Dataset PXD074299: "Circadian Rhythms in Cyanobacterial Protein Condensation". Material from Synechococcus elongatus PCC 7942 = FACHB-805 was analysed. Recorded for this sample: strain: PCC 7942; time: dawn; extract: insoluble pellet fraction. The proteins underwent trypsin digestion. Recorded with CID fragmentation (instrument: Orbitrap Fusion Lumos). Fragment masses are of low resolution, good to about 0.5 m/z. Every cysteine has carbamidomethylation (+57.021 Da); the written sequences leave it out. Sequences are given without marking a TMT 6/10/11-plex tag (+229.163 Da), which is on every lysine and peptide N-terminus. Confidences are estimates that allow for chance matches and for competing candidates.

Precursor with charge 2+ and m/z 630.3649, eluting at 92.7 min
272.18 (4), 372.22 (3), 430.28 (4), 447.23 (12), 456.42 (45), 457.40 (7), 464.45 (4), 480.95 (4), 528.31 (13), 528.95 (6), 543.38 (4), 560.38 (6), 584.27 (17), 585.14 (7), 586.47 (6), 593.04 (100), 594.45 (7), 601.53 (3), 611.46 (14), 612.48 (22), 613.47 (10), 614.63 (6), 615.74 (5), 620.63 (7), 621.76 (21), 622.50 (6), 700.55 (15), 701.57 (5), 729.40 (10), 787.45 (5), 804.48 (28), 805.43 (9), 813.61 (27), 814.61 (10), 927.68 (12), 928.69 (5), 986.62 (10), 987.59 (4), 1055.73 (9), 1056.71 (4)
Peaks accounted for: 447.23: y4; 560.38: y5; 804.48: y7; 456.42: b2; 700.55: b4; 813.61: b5; 927.68: b6; 1055.73: b7; 430.28: y4-17; 543.38: y5-17; 787.45: y7-17; 621.76: precursor-18^2+; 457.40: b2 M+1; 701.57: b4 M+1; 805.43: y7 M+1; 814.61: b5 M+1; 928.69: b6 M+1; 1056.71: b7 M+1
Top candidate: LLPFLNQEG (high, 99%)
Elemental formula: C56[13C]4H95N12[15N]O16; Matched intensity: 46%; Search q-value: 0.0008; Protein match: Small ribosomal subunit protein bS18 (rpsR, Q31P66); Position in protein: 63-71; Protein's organism: Synechococcus elongatus; Observed mass: 1258.715 Da; Specificity: one end was not made by the enzyme; Residues the ladder does not order: L1-L2, P3-F4, E8-G9